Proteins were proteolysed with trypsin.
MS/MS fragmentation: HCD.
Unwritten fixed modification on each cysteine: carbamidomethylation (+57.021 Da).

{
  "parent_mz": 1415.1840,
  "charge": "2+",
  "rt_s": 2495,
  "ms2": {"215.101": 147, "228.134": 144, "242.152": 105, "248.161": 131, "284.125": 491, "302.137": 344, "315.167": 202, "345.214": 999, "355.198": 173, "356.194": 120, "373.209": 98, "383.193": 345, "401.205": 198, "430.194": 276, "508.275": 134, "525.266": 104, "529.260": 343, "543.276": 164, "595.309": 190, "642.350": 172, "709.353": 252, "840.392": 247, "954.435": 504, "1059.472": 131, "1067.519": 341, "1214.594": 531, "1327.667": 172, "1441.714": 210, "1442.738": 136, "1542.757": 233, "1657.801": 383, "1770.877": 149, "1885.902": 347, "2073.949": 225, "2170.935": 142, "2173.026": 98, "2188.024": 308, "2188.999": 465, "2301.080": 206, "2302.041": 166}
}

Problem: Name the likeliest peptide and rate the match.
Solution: VDSVQINGMDIDTNIFLNMNSYPTK (confidence 99%)

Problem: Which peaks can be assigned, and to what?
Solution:
y3 345.214
y10 1214.594
y8 954.435
b3-H2O 284.125
y14 1657.801
y16 1885.902
b4-H2O 383.193
b3 302.137
b5 529.260
y9 1067.519
y19 2188.024
internal DSVQ 430.194
y6 709.353
y7 840.392
y13 1542.757
y18 2073.949
y12 1441.714
y20 2301.080
internal SVQ 315.167
b4 401.205
y5 595.309
y11 1327.667
b6 642.350
y15 1770.877
b2 215.101
internal VQ 228.134
y4 508.275
b10 1059.472
y2 248.161
internal QIN 356.194
internal QI 242.152
a4 373.209